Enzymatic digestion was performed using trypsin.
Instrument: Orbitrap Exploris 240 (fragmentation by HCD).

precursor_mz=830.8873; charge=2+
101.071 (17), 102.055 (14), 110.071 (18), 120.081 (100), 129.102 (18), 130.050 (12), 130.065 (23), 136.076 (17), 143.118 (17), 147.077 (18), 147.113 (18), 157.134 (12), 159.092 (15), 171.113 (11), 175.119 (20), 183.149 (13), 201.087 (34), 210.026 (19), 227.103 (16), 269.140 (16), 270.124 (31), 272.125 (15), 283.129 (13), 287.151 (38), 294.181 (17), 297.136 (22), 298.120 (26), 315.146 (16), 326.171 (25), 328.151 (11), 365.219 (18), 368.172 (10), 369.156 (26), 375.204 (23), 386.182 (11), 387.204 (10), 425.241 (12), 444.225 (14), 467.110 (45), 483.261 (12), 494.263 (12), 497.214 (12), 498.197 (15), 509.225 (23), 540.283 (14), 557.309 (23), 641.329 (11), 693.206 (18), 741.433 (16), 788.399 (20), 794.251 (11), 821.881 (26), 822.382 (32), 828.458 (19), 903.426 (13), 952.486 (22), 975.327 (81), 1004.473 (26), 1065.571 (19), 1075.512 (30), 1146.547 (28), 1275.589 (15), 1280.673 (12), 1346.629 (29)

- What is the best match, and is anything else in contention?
  * QWAEAATDFFEAFK: 99%

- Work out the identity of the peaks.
  101.071 -> a1 | 102.055 -> imm E | 120.081 -> imm F | 129.102 -> y1-H2O | 147.113 -> y1 | 159.092 -> imm W | 201.087 -> int. AE | 272.125 -> int. AEA | 287.151 -> a2 | 294.181 -> y2 | 297.136 -> b2-H2O | 298.120 -> b2-NH3 | 315.146 -> b2 | 365.219 -> y3 | 368.172 -> b3-H2O | 369.156 -> b3-NH3 | 386.182 -> b3 | 494.263 -> y4 | 497.214 -> b4-H2O | 498.197 -> b4-NH3 | 641.329 -> y5 | 788.399 -> y6 | 821.881 -> precursor-H2O++ | 822.382 -> precursor-H2O++ isotope | 903.426 -> y7 | 1004.473 -> y8 | 1075.512 -> y9 | 1146.547 -> y10 | 1275.589 -> y11 | 1346.629 -> y12

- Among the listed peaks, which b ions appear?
  b2 and b3.